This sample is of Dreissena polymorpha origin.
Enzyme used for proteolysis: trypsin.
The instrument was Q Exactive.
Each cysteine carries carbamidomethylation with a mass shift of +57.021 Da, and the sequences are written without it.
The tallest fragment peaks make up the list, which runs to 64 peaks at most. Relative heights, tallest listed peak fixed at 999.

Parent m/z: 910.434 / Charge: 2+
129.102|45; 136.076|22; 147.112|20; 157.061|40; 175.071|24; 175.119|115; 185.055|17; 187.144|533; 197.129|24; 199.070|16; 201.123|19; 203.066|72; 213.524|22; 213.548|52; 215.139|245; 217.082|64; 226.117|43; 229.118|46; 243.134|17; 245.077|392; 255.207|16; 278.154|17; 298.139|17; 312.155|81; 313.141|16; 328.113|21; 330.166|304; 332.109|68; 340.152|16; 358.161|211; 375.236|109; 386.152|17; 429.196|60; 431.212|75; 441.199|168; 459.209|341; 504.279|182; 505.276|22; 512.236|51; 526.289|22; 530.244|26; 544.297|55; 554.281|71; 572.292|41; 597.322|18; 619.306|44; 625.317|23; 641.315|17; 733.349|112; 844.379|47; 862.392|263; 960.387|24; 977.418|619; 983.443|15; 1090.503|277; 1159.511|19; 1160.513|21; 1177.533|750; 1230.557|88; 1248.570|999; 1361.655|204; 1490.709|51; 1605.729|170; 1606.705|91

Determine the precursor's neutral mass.
Taking the proton mass 1.00728 off the m/z and then multiplying by 2 gives 1818.853 Da.

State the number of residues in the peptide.
Residue count: 16.

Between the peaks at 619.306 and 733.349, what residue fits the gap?
With a residue mass of 114.043, asparagine (N) matches the gap of 114.043.

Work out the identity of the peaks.
ion	m/z
y(1)	175.12
a(2)	187.14
b(2)-H2O	197.13
internal ES-H2O	199.07
internal SI	201.12
b(2)	215.14
internal ES	217.08
internal ID	229.12
internal EI	243.13
internal DE	245.08
b(3)-H2O	312.16
b(3)	330.17
internal DES	332.11
internal IDE-H2O	340.15
internal IDE	358.16
y(3)	375.24
internal DEIA	429.20
a(4)	431.21
b(4)-H2O	441.20
b(4)	459.21
y(4)	504.28
a(5)	544.30
b(5)-H2O	554.28
b(5)	572.29
y(5)	619.31
b(6)-H2O	625.32
y(6)	733.35
y(7)-H2O	844.38
y(7)	862.39
y(8)-NH3	960.39
y(8)	977.42
y(9)	1090.50
y(10)-NH3	1160.51
y(10)	1177.53
y(11)-H2O	1230.56
y(11)	1248.57
y(12)	1361.66
y(13)	1490.71
y(14)	1605.73

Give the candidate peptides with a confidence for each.
TIDEIASIDENDESLR
Estimated confidence: very strong
Competing matches: n/a